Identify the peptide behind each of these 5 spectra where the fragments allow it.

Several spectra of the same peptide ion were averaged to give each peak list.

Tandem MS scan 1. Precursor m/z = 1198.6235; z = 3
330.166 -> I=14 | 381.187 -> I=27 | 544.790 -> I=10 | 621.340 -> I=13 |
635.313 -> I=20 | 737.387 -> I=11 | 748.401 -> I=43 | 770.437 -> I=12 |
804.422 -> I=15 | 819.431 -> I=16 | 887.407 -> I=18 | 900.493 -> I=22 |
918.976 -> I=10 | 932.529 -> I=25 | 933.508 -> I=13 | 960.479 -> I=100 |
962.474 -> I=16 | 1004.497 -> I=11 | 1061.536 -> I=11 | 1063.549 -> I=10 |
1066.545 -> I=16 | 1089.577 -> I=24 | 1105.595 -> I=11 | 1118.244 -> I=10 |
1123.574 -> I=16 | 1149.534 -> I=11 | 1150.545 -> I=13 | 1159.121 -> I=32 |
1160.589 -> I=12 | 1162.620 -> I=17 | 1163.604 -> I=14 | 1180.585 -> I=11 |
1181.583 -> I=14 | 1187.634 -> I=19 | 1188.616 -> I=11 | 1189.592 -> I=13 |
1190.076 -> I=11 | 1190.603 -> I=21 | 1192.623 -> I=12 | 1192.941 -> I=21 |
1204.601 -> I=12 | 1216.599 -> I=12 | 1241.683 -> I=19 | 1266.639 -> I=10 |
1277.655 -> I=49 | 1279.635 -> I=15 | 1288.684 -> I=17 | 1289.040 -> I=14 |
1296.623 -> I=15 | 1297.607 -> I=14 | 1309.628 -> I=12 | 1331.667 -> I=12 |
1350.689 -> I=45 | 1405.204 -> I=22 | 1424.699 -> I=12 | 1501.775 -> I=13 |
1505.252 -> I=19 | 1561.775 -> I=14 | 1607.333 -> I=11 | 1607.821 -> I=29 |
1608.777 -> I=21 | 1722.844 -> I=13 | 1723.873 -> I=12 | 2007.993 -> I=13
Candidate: KDHPDLLIMVDPVIGDIDSGIYVKPDLPEAYR
Probability correct: 99%
Explained intensity: 52%
Cleavages seen: 16 of 31
Taxon: Escherichia coli
Marked peaks:
330.166 -> I=14 "unknown" | 381.187 -> I=27 "b3" | 544.790 -> I=10 "y9^2" | 621.340 -> I=13 "unknown" |
635.313 -> I=20 "y5" | 737.387 -> I=11 "b13^2" | 748.401 -> I=43 "y6" | 770.437 -> I=12 "unknown" |
804.422 -> I=15 "y14^2" | 819.431 -> I=16 "b7" | 887.407 -> I=18 "unknown" | 900.493 -> I=22 "unknown" |
918.976 -> I=10 "unknown" | 932.529 -> I=25 "b8" | 933.508 -> I=13 "unknown" | 960.479 -> I=100 "y8" |
962.474 -> I=16 "unknown" | 1004.497 -> I=11 "y18^2" | 1061.536 -> I=11 "unknown" | 1063.549 -> I=10 "b9" |
1066.545 -> I=16 "unknown" | 1089.577 -> I=24 "unknown" | 1105.595 -> I=11 "unknown" | 1118.244 -> I=10 "unknown" |
1123.574 -> I=16 "unknown" | 1149.534 -> I=11 "unknown" | 1150.545 -> I=13 "unknown" | 1159.121 -> I=32 "y21^2" |
1160.589 -> I=12 "unknown" | 1162.620 -> I=17 "b10" | 1163.604 -> I=14 "b10 isotope" | 1180.585 -> I=11 "unknown" |
1181.583 -> I=14 "unknown" | 1187.634 -> I=19 "y10" | 1188.616 -> I=11 "unknown" | 1189.592 -> I=13 "unknown" |
1190.076 -> I=11 "unknown" | 1190.603 -> I=21 "unknown" | 1192.623 -> I=12 "precursor-H2O^3" | 1192.941 -> I=21 "precursor-NH3^3" |
1204.601 -> I=12 "unknown" | 1216.599 -> I=12 "y22^2" | 1241.683 -> I=19 "unknown" | 1266.639 -> I=10 "unknown" |
1277.655 -> I=49 "b11" | 1279.635 -> I=15 "unknown" | 1288.684 -> I=17 "unknown" | 1289.040 -> I=14 "unknown" |
1296.623 -> I=15 "unknown" | 1297.607 -> I=14 "unknown" | 1309.628 -> I=12 "unknown" | 1331.667 -> I=12 "y24^2" |
1350.689 -> I=45 "y11" | 1405.204 -> I=22 "unknown" | 1424.699 -> I=12 "unknown" | 1501.775 -> I=13 "unknown" |
1505.252 -> I=19 "unknown" | 1561.775 -> I=14 "unknown" | 1607.333 -> I=11 "y29^2" | 1607.821 -> I=29 "y14" |
1608.777 -> I=21 "unknown" | 1722.844 -> I=13 "y15" | 1723.873 -> I=12 "y15 isotope" | 2007.993 -> I=13 "y18"

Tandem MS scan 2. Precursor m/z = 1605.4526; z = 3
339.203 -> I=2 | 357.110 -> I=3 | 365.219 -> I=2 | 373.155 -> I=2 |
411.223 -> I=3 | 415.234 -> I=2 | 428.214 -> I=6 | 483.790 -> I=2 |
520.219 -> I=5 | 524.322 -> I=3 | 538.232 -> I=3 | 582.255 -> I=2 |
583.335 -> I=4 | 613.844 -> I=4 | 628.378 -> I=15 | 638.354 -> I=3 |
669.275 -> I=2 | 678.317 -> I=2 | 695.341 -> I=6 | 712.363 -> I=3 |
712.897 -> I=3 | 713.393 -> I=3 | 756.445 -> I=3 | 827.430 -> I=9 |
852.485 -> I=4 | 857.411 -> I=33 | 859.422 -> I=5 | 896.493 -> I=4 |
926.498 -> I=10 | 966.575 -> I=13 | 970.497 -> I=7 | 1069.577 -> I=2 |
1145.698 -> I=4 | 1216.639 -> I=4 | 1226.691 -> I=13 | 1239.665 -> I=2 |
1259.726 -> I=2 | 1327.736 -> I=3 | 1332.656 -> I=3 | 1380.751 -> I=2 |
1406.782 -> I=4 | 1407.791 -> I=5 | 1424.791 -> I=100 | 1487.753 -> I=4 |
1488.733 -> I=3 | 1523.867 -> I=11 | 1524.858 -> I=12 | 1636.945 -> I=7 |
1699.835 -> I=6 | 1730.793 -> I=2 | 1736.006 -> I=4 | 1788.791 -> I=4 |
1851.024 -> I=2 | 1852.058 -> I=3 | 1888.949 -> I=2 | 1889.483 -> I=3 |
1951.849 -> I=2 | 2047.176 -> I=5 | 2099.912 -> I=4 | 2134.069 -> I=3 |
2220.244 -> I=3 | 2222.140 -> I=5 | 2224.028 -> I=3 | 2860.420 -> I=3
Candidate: IDADHEHIAIKEAN[Deamidated]N[Deamidated]LGIPVFAIVDTNSDPDGVDFVIPGNDDAIR
Probability correct: 20%
Next best: IDADHEHIAIKEAN[Deamidated]NLGIPVFAIVDTN[Deamidated]SDPDGVDFVIPGNDDAIR (20%); IDADHEHIAIKEANN[Deamidated]LGIPVFAIVDTN[Deamidated]SDPDGVDFVIPGNDDAIR (20%)
Marked peaks for the first candidate:
339.203 -> I=2 "unknown" | 357.110 -> I=3 "unknown" | 365.219 -> I=2 "unknown" | 373.155 -> I=2 "unknown" |
411.223 -> I=3 "unknown" | 415.234 -> I=2 "unknown" | 428.214 -> I=6 "unknown" | 483.790 -> I=2 "unknown" |
520.219 -> I=5 "unknown" | 524.322 -> I=3 "unknown" | 538.232 -> I=3 "unknown" | 582.255 -> I=2 "unknown" |
583.335 -> I=4 "unknown" | 613.844 -> I=4 "unknown" | 628.378 -> I=15 "unknown" | 638.354 -> I=3 "unknown" |
669.275 -> I=2 "unknown" | 678.317 -> I=2 "unknown" | 695.341 -> I=6 "unknown" | 712.363 -> I=3 "unknown" |
712.897 -> I=3 "unknown" | 713.393 -> I=3 "unknown" | 756.445 -> I=3 "unknown" | 827.430 -> I=9 "unknown" |
852.485 -> I=4 "unknown" | 857.411 -> I=33 "y8" | 859.422 -> I=5 "unknown" | 896.493 -> I=4 "unknown" |
926.498 -> I=10 "unknown" | 966.575 -> I=13 "unknown" | 970.497 -> I=7 "y9" | 1069.577 -> I=2 "y10" |
1145.698 -> I=4 "unknown" | 1216.639 -> I=4 "y11" | 1226.691 -> I=13 "unknown" | 1239.665 -> I=2 "unknown" |
1259.726 -> I=2 "unknown" | 1327.736 -> I=3 "unknown" | 1332.656 -> I=3 "unknown" | 1380.751 -> I=2 "unknown" |
1406.782 -> I=4 "unknown" | 1407.791 -> I=5 "unknown" | 1424.791 -> I=100 "unknown" | 1487.753 -> I=4 "y14" |
1488.733 -> I=3 "y14 isotope" | 1523.867 -> I=11 "unknown" | 1524.858 -> I=12 "unknown" | 1636.945 -> I=7 "unknown" |
1699.835 -> I=6 "y16" | 1730.793 -> I=2 "unknown" | 1736.006 -> I=4 "unknown" | 1788.791 -> I=4 "unknown" |
1851.024 -> I=2 "unknown" | 1852.058 -> I=3 "unknown" | 1888.949 -> I=2 "unknown" | 1889.483 -> I=3 "unknown" |
1951.849 -> I=2 "unknown" | 2047.176 -> I=5 "unknown" | 2099.912 -> I=4 "unknown" | 2134.069 -> I=3 "unknown" |
2220.244 -> I=3 "unknown" | 2222.140 -> I=5 "unknown" | 2224.028 -> I=3 "unknown" | 2860.420 -> I=3 "unknown"

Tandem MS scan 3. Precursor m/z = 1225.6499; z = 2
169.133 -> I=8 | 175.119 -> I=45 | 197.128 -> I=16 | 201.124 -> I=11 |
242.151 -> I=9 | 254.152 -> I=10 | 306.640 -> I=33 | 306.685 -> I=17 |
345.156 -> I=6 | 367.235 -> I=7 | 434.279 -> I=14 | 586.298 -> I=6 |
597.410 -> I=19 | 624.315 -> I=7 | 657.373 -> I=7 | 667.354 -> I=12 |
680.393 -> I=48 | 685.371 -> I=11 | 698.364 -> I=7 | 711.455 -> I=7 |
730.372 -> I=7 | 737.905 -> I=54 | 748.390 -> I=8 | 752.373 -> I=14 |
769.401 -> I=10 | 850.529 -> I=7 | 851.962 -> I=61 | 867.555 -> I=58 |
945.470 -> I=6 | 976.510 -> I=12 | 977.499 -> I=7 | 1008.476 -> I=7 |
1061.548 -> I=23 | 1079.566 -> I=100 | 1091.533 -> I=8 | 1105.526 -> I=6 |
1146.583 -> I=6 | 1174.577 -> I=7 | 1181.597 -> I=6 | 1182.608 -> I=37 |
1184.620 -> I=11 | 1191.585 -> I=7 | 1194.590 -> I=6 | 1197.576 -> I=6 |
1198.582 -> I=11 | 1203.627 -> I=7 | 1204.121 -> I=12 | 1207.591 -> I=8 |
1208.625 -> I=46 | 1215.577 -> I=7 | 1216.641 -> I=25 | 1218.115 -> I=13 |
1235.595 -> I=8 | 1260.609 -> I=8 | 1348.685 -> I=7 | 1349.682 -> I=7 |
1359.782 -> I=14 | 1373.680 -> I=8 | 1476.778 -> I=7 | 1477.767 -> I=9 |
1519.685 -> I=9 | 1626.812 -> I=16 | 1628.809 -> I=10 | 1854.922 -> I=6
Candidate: ISALTFDLDDTLYDNRPVILR
Probability correct: 90%
Explained intensity: 40%
Cleavages seen: 7 of 20
Taxon: Escherichia coli
Marked peaks:
169.133 -> I=8 "unknown" | 175.119 -> I=45 "y1" | 197.128 -> I=16 "unknown" | 201.124 -> I=11 "b2" |
242.151 -> I=9 "unknown" | 254.152 -> I=10 "b3-H2O" | 306.640 -> I=33 "unknown" | 306.685 -> I=17 "unknown" |
345.156 -> I=6 "unknown" | 367.235 -> I=7 "b4-H2O" | 434.279 -> I=14 "unknown" | 586.298 -> I=6 "unknown" |
597.410 -> I=19 "y5" | 624.315 -> I=7 "unknown" | 657.373 -> I=7 "unknown" | 667.354 -> I=12 "unknown" |
680.393 -> I=48 "y11^2" | 685.371 -> I=11 "unknown" | 698.364 -> I=7 "unknown" | 711.455 -> I=7 "unknown" |
730.372 -> I=7 "b7-H2O" | 737.905 -> I=54 "y12^2" | 748.390 -> I=8 "b7" | 752.373 -> I=14 "unknown" |
769.401 -> I=10 "unknown" | 850.529 -> I=7 "y7-NH3" | 851.962 -> I=61 "y14^2" | 867.555 -> I=58 "y7" |
945.470 -> I=6 "unknown" | 976.510 -> I=12 "b9" | 977.499 -> I=7 "b9 isotope" | 1008.476 -> I=7 "unknown" |
1061.548 -> I=23 "unknown" | 1079.566 -> I=100 "unknown" | 1091.533 -> I=8 "b10" | 1105.526 -> I=6 "unknown" |
1146.583 -> I=6 "unknown" | 1174.577 -> I=7 "unknown" | 1181.597 -> I=6 "unknown" | 1182.608 -> I=37 "unknown" |
1184.620 -> I=11 "unknown" | 1191.585 -> I=7 "unknown" | 1194.590 -> I=6 "unknown" | 1197.576 -> I=6 "unknown" |
1198.582 -> I=11 "unknown" | 1203.627 -> I=7 "unknown" | 1204.121 -> I=12 "unknown" | 1207.591 -> I=8 "unknown" |
1208.625 -> I=46 "unknown" | 1215.577 -> I=7 "unknown" | 1216.641 -> I=25 "precursor-H2O^2" | 1218.115 -> I=13 "unknown" |
1235.595 -> I=8 "unknown" | 1260.609 -> I=8 "unknown" | 1348.685 -> I=7 "unknown" | 1349.682 -> I=7 "unknown" |
1359.782 -> I=14 "y11" | 1373.680 -> I=8 "unknown" | 1476.778 -> I=7 "unknown" | 1477.767 -> I=9 "unknown" |
1519.685 -> I=9 "unknown" | 1626.812 -> I=16 "unknown" | 1628.809 -> I=10 "unknown" | 1854.922 -> I=6 "unknown"

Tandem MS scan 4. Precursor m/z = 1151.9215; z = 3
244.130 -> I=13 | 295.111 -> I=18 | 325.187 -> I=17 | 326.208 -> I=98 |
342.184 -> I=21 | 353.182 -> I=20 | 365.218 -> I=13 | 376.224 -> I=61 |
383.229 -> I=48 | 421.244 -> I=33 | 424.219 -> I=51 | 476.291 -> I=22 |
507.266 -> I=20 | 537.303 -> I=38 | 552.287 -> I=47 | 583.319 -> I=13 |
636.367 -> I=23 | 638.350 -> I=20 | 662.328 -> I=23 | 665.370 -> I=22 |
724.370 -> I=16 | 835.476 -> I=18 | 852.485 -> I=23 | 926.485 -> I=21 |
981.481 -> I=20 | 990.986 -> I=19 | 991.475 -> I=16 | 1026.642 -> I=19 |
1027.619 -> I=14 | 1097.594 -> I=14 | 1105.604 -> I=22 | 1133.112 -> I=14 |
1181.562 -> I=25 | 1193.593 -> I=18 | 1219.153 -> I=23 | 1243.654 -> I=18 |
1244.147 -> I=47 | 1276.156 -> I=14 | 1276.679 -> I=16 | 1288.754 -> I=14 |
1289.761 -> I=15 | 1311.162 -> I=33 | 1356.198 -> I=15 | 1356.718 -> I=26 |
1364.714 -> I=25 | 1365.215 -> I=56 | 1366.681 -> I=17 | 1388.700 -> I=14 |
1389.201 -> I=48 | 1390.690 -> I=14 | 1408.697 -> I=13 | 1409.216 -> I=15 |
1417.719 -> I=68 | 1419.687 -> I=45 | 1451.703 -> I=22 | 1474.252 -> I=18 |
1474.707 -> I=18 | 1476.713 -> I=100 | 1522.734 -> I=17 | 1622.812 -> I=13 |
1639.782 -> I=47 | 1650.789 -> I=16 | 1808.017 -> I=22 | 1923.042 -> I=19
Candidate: IVYMLGPEN[Deamidated]GDASALDFELEYVASRPLLLEK
Probability correct: 90%
Explained intensity: 26%
Cleavages seen: 8 of 30
Marked peaks:
244.130 -> I=13 "unknown" | 295.111 -> I=18 "unknown" | 325.187 -> I=17 "unknown" | 326.208 -> I=98 "unknown" |
342.184 -> I=21 "unknown" | 353.182 -> I=20 "unknown" | 365.218 -> I=13 "unknown" | 376.224 -> I=61 "b3" |
383.229 -> I=48 "unknown" | 421.244 -> I=33 "unknown" | 424.219 -> I=51 "unknown" | 476.291 -> I=22 "unknown" |
507.266 -> I=20 "b4" | 537.303 -> I=38 "unknown" | 552.287 -> I=47 "unknown" | 583.319 -> I=13 "unknown" |
636.367 -> I=23 "y11-NH3^2" | 638.350 -> I=20 "unknown" | 662.328 -> I=23 "unknown" | 665.370 -> I=22 "unknown" |
724.370 -> I=16 "unknown" | 835.476 -> I=18 "unknown" | 852.485 -> I=23 "unknown" | 926.485 -> I=21 "unknown" |
981.481 -> I=20 "unknown" | 990.986 -> I=19 "unknown" | 991.475 -> I=16 "unknown" | 1026.642 -> I=19 "y9" |
1027.619 -> I=14 "unknown" | 1097.594 -> I=14 "unknown" | 1105.604 -> I=22 "unknown" | 1133.112 -> I=14 "unknown" |
1181.562 -> I=25 "unknown" | 1193.593 -> I=18 "unknown" | 1219.153 -> I=23 "unknown" | 1243.654 -> I=18 "unknown" |
1244.147 -> I=47 "unknown" | 1276.156 -> I=14 "y23^2" | 1276.679 -> I=16 "y23^2 isotope" | 1288.754 -> I=14 "y11" |
1289.761 -> I=15 "y11 isotope" | 1311.162 -> I=33 "unknown" | 1356.198 -> I=15 "unknown" | 1356.718 -> I=26 "unknown" |
1364.714 -> I=25 "unknown" | 1365.215 -> I=56 "unknown" | 1366.681 -> I=17 "unknown" | 1388.700 -> I=14 "unknown" |
1389.201 -> I=48 "y25^2" | 1390.690 -> I=14 "unknown" | 1408.697 -> I=13 "y26-H2O^2" | 1409.216 -> I=15 "y26-NH3^2" |
1417.719 -> I=68 "y26^2" | 1419.687 -> I=45 "unknown" | 1451.703 -> I=22 "unknown" | 1474.252 -> I=18 "y27^2" |
1474.707 -> I=18 "unknown" | 1476.713 -> I=100 "b27^2" | 1522.734 -> I=17 "unknown" | 1622.812 -> I=13 "unknown" |
1639.782 -> I=47 "unknown" | 1650.789 -> I=16 "unknown" | 1808.017 -> I=22 "unknown" | 1923.042 -> I=19 "unknown"

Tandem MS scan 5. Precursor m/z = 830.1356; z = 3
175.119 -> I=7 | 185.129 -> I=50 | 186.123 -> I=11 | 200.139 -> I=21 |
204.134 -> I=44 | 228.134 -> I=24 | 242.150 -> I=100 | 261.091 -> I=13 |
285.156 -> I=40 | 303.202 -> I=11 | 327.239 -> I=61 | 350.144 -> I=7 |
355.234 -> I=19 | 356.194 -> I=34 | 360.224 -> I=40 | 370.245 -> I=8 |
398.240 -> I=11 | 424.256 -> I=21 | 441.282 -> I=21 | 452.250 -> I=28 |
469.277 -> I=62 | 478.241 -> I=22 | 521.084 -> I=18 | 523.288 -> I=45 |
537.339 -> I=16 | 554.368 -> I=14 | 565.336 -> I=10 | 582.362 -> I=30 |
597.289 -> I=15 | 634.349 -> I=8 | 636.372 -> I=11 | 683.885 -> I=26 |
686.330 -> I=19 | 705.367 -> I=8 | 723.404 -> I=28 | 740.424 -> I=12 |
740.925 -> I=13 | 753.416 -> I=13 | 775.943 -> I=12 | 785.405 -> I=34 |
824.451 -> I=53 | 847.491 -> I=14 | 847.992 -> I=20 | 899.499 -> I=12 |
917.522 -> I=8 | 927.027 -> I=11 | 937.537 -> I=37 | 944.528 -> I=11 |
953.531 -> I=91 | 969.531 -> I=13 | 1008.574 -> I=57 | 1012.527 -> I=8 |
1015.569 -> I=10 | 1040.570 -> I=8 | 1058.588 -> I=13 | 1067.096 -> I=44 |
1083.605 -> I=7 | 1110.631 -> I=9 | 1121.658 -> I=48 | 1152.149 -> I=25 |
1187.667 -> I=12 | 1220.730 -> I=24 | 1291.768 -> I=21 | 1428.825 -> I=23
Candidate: IAGIN[Deamidated]IPDHKHAVIALTSIYGVGK
Probability correct: 99%
Explained intensity: 60%
Cleavages seen: 18 of 23
Taxon: Escherichia coli
Marked peaks:
175.119 -> I=7 "unknown" | 185.129 -> I=50 "b2" | 186.123 -> I=11 "y2-H2O" | 200.139 -> I=21 "unknown" |
204.134 -> I=44 "y2" | 228.134 -> I=24 "unknown" | 242.150 -> I=100 "b3" | 261.091 -> I=13 "unknown" |
285.156 -> I=40 "unknown" | 303.202 -> I=11 "y3" | 327.239 -> I=61 "a4" | 350.144 -> I=7 "internal PDH" |
355.234 -> I=19 "b4" | 356.194 -> I=34 "unknown" | 360.224 -> I=40 "y4" | 370.245 -> I=8 "unknown" |
398.240 -> I=11 "unknown" | 424.256 -> I=21 "unknown" | 441.282 -> I=21 "unknown" | 452.250 -> I=28 "b5-H2O" |
469.277 -> I=62 "unknown" | 478.241 -> I=22 "internal PDHK" | 521.084 -> I=18 "unknown" | 523.288 -> I=45 "y5" |
537.339 -> I=16 "unknown" | 554.368 -> I=14 "unknown" | 565.336 -> I=10 "b6-H2O" | 582.362 -> I=30 "unknown" |
597.289 -> I=15 "unknown" | 634.349 -> I=8 "unknown" | 636.372 -> I=11 "y6" | 683.885 -> I=26 "unknown" |
686.330 -> I=19 "internal PDHKHA" | 705.367 -> I=8 "unknown" | 723.404 -> I=28 "y7" | 740.424 -> I=12 "unknown" |
740.925 -> I=13 "b14^2" | 753.416 -> I=13 "unknown" | 775.943 -> I=12 "unknown" | 785.405 -> I=34 "unknown" |
824.451 -> I=53 "y8" | 847.491 -> I=14 "y16^2" | 847.992 -> I=20 "y16^2 isotope" | 899.499 -> I=12 "unknown" |
917.522 -> I=8 "unknown" | 927.027 -> I=11 "b18^2" | 937.537 -> I=37 "y9" | 944.528 -> I=11 "y18-H2O^2" |
953.531 -> I=91 "y18^2" | 969.531 -> I=13 "unknown" | 1008.574 -> I=57 "y10" | 1012.527 -> I=8 "unknown" |
1015.569 -> I=10 "unknown" | 1040.570 -> I=8 "unknown" | 1058.588 -> I=13 "y20-H2O^2" | 1067.096 -> I=44 "unknown" |
1083.605 -> I=7 "unknown" | 1110.631 -> I=9 "unknown" | 1121.658 -> I=48 "y11" | 1152.149 -> I=25 "unknown" |
1187.667 -> I=12 "unknown" | 1220.730 -> I=24 "y12" | 1291.768 -> I=21 "y13" | 1428.825 -> I=23 "y14"

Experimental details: The sample material stems from Escherichia coli. Fragmentation was carried out by HCD.